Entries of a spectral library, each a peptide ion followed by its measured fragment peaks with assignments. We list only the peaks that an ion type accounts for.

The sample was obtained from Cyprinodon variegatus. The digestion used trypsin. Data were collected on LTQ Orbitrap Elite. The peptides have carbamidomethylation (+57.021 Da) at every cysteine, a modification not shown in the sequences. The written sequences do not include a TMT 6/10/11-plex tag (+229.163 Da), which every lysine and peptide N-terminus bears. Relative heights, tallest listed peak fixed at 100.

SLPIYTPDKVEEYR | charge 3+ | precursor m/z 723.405
-----
<136.076, 53> [immonium Y]
<175.119, 33> [y1]
<230.170, 97> [intact tag]
<289.208, 30> [a1]
<317.202, 100> [b1]
<321.155, 8> [y2-17]
<338.183, 48> [y2]
<374.207, 10> [int PIY]
<402.291, 40> [a2]
<412.276, 5> [b2-18]
<430.286, 96> [b2]
<467.225, 16> [y3]
<527.339, 12> [b3]
<570.344, 7> [int PDK]
<596.266, 7> [y4]
<612.427, 16> [a4]
<640.423, 49> [b4]
<669.412, 6> [int PDKV]
<775.487, 11> [a5]
<798.452, 10> [int PDKVE]
<803.485, 16> [b5]
<904.531, 7> [b6]
<1052.591, 48> [y6]
<1167.615, 6> [y7]
<1247.640, 10> [y8-17]
<1264.674, 73> [y8]
<1365.724, 11> [y9]
<1528.792, 14> [y10]
<1738.909, 15> [y12]
-----
How sure: 99%

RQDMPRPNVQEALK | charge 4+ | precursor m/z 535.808
-----
<101.070, 9> [immonium Q]
<102.055, 12> [immonium E]
<230.170, 57> [intact tag]
<376.276, 95> [y1]
<489.359, 43> [y2]
<560.397, 30> [y3]
<629.355, 100> [b3]
<662.364, 15> [b9^2]
<689.441, 20> [y4]
<690.909, 10> [y10^2]
<760.394, 21> [b4]
<868.973, 10> [y13-18^2]
<996.517, 67> [b6-17]
<1207.624, 74> [b8-17]
<1306.687, 18> [b9-17]
<1423.778, 49> [a10]
<1434.748, 16> [b10-17]
<1451.777, 29> [b10]
<1511.855, 12> [y11]
<1552.818, 92> [a11]
<1563.786, 14> [b11-17]
<1580.805, 84> [b11]
<1634.821, 10> [b12-17]
-----
How sure: 99%

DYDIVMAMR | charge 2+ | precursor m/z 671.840
-----
<104.053, 14> [immonium M]
<136.076, 10> [immonium Y]
<158.092, 9> [y1-17]
<175.089, 7> [int MA-28]
<175.119, 48> [y1]
<203.085, 6> [int MA]
<213.160, 7> [int IV]
<230.170, 24> [intact tag]
<251.102, 6> [int YD-28]
<279.098, 7> [int YD]
<289.133, 6> [y2-17]
<306.159, 6> [y2]
<345.197, 15> [b1]
<360.169, 6> [y3-17]
<377.195, 8> [y3]
<392.181, 7> [int YDI]
<480.263, 5> [a2]
<508.235, 6> [y4]
<607.303, 9> [y5]
<623.287, 100> [b3]
<720.388, 23> [y6]
<736.372, 62> [b4]
<835.434, 20> [b5]
<966.476, 6> [b6]
<998.479, 26> [y8]
-----
How sure: 99%

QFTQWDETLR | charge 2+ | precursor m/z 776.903
-----
<120.081, 12> [immonium F]
<158.093, 21> [y1-17]
<175.119, 67> [y1]
<230.170, 100> [intact tag]
<271.177, 18> [y2-17]
<288.203, 13> [y2]
<330.235, 45> [a1]
<358.228, 55> [b1]
<389.252, 18> [y3]
<477.304, 10> [a2]
<505.299, 18> [b2]
<518.293, 52> [y4]
<606.346, 16> [b3]
<734.402, 25> [b4]
<1035.510, 27> [b6]
-----
How sure: 99%

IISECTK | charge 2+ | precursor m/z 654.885
-----
<133.043, 1> [immonium C(cam)]
<230.170, 100> [intact tag]
<315.259, 29> [a1]
<343.254, 30> [b1]
<376.275, 13> [y1]
<428.343, 3> [a2]
<456.339, 14> [b2]
<477.324, 8> [y2]
<515.377, 2> [a3]
<543.370, 8> [b3]
<637.354, 12> [y3]
<644.418, 5> [a4]
<672.413, 7> [b4]
<766.397, 6> [y4]
<804.450, 4> [a5]
<832.443, 5> [b5]
<835.414, 1> [y5-18]
<853.427, 17> [y5]
<933.491, 2> [b6]
<966.512, 17> [y6]
<1308.757, 33> [parent]
-----
How sure: 99%